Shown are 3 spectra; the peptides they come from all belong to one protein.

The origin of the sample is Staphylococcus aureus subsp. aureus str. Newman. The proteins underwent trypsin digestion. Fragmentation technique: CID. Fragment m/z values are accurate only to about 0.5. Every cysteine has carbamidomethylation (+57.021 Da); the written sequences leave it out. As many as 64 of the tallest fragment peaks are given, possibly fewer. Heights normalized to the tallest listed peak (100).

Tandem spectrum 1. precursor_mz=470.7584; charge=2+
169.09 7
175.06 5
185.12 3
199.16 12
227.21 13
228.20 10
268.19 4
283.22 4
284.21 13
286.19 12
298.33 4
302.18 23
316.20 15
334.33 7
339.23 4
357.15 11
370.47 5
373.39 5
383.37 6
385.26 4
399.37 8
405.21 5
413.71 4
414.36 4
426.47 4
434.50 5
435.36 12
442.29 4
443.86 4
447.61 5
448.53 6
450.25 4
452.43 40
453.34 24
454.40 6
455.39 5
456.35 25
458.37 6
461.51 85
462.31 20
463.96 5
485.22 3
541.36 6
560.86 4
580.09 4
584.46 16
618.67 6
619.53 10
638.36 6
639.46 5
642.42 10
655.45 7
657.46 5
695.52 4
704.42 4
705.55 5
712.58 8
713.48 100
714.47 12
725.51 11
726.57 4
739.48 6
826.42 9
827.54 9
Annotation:
m/z 185.12: y1
m/z 228.20: b2
m/z 286.19: y2
m/z 339.23: b3-H2O
m/z 357.15: b3 or y6++
m/z 399.37: y3
m/z 456.35: y4
m/z 461.51: prec-H2O++
m/z 584.46: y5
m/z 638.36: b6-NH3
m/z 655.45: b6
m/z 695.52: y6-H2O
m/z 713.48: y6
m/z 714.47: y6 iso1
m/z 739.48: b7-NH3
m/z 827.54: y7
Peptide: LNEQGITR[Label:13C(6)15N(4)], 99%

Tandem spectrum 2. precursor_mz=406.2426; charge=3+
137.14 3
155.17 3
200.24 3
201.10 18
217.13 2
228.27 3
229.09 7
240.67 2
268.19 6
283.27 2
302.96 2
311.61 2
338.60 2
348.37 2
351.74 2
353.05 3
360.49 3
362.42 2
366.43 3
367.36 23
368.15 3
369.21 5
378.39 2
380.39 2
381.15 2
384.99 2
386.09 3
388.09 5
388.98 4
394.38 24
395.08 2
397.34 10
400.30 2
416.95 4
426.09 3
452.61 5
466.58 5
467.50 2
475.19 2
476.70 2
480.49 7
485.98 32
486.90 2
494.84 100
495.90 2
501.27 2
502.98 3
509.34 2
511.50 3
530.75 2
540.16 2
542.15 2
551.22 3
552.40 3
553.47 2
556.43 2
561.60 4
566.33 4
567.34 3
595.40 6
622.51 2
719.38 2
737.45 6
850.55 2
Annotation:
m/z 155.17: y1
m/z 201.10: a2
m/z 229.09: b2
m/z 268.19: y2
m/z 367.36: y3
m/z 369.21: b6++
m/z 480.49: y4
m/z 485.98: y8-H2O++
m/z 494.84: y8++
m/z 595.40: y5
m/z 622.51: b5
m/z 737.45: b6
m/z 850.55: b7
Peptide: DLK[Label:13C(6)15N(2)]EQDLVIK[Label:13C(6)15N(2)], 99%

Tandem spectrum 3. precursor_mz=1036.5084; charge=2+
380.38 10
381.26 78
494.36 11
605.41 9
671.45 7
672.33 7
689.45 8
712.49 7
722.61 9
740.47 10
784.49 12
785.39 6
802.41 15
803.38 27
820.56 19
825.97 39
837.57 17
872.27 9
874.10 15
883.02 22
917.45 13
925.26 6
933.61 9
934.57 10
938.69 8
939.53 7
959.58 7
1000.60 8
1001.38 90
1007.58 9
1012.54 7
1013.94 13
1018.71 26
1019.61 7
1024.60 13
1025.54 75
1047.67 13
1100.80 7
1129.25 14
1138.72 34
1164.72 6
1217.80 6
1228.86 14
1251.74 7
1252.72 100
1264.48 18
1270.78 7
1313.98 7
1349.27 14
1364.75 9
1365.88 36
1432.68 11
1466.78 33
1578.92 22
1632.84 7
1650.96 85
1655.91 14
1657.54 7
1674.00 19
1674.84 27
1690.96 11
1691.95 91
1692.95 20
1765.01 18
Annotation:
m/z 381.26: y3
m/z 494.36: y4
m/z 605.41: y5-H2O
m/z 689.45: b6-H2O
m/z 722.61: y6
m/z 802.41: b7-H2O
m/z 803.38: b7-NH3
m/z 820.56: b7
m/z 825.97: y15++
m/z 837.57: y7
m/z 874.10: y16-H2O++
m/z 883.02: y16++
m/z 917.45: b8-NH3
m/z 934.57: b8
m/z 938.69: y8
m/z 1007.58: y9-H2O
m/z 1025.54: y9
m/z 1047.67: b9
m/z 1138.72: y10
m/z 1217.80: b11-H2O
m/z 1252.72: y11
m/z 1365.88: y12
m/z 1432.68: b13-NH3
m/z 1466.78: y13
m/z 1578.92: b14
m/z 1632.84: y15-H2O
m/z 1650.96: y15
m/z 1674.00: b15-H2O
m/z 1674.84: b15-NH3
m/z 1691.95: b15
m/z 1692.95: b15 iso1
m/z 1765.01: y16
Peptide: FCNPSTLNISTDVEIPEK[Label:13C(6)15N(2)], 99%

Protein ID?
Valine--tRNA ligase (valS, A6QHJ8).

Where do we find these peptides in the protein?
LNEQGITR (96-103), DLKEQDLVIK (324-333), FCNPSTLNISTDVEIPEK (773-790).

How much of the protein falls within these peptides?
Coverage by residue: 36 of 876 (4%).